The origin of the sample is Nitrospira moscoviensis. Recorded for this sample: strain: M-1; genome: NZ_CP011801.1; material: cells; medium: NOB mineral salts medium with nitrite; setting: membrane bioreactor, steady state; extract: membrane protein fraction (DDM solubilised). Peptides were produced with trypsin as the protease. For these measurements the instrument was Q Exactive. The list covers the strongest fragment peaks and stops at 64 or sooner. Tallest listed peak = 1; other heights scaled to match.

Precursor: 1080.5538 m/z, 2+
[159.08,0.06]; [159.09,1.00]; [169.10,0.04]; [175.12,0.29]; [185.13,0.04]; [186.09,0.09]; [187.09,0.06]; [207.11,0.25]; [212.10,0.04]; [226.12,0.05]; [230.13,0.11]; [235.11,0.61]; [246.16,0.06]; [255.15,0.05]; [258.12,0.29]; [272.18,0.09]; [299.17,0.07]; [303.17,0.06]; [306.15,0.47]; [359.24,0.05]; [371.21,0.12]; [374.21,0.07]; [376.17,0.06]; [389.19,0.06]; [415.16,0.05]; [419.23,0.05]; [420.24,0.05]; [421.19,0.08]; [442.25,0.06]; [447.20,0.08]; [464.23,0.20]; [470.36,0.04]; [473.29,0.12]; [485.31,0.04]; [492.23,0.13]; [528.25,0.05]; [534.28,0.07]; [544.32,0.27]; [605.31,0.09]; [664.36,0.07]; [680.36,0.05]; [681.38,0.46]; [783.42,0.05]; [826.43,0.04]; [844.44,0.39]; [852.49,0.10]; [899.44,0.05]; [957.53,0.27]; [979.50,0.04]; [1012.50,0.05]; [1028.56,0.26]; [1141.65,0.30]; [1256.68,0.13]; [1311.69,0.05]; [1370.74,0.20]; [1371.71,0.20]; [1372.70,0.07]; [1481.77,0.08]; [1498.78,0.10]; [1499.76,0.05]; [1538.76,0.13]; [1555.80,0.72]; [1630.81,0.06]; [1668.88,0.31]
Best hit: AYAWLGQNDLALYHANLAR
Probability: 0.99
Close rivals: none
Modified residues: none | Precursor mass error: +0.8 ppm | Explained intensity: 78% | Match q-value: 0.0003 | Protein match: Uncharacterized protein (NITMOv2_1002, A0A0K2G9A6) | Position in protein: 176-194 | Protein's organism: Nitrospira moscoviensis | Order not fixed by the main ion series: A1-Y2, Q7-N8
Annotation:
[159.08,0.06] (?); [159.09,1.00] (W immonium); [169.10,0.04] (?); [175.12,0.29] (y1); [185.13,0.04] (LA internal); [186.09,0.09] (GQ internal); [187.09,0.06] (?); [207.11,0.25] (a2); [212.10,0.04] (?); [226.12,0.05] (?); [230.13,0.11] (AW-CO internal); [235.11,0.61] (b2); [246.16,0.06] (y2); [255.15,0.05] (?); [258.12,0.29] (AW internal); [272.18,0.09] (?); [299.17,0.07] (LGQ internal); [303.17,0.06] (?); [306.15,0.47] (b3); [359.24,0.05] (y3); [371.21,0.12] (AWL internal); [374.21,0.07] (?); [376.17,0.06] (?); [389.19,0.06] (?); [415.16,0.05] (GQND internal); [419.23,0.05] (?); [420.24,0.05] (?); [421.19,0.08] (YAW internal); [442.25,0.06] (?); [447.20,0.08] (?); [464.23,0.20] (a4); [470.36,0.04] (?); [473.29,0.12] (y4); [485.31,0.04] (?); [492.23,0.13] (b4); [528.25,0.05] (?); [534.28,0.07] (?); [544.32,0.27] (y5); [605.31,0.09] (b5); [664.36,0.07] (y6-NH3); [680.36,0.05] (?); [681.38,0.46] (y6); [783.42,0.05] (?); [826.43,0.04] (y15-NH3^2); [844.44,0.39] (y7); [852.49,0.10] (?); [899.44,0.05] (?); [957.53,0.27] (y8); [979.50,0.04] (?); [1012.50,0.05] (?); [1028.56,0.26] (y9); [1141.65,0.30] (y10); [1256.68,0.13] (y11); [1311.69,0.05] (?); [1370.74,0.20] (?); [1371.71,0.20] (?); [1372.70,0.07] (?); [1481.77,0.08] (?); [1498.78,0.10] (y13); [1499.76,0.05] (?); [1538.76,0.13] (y14-NH3); [1555.80,0.72] (y14); [1630.81,0.06] (?); [1668.88,0.31] (y15)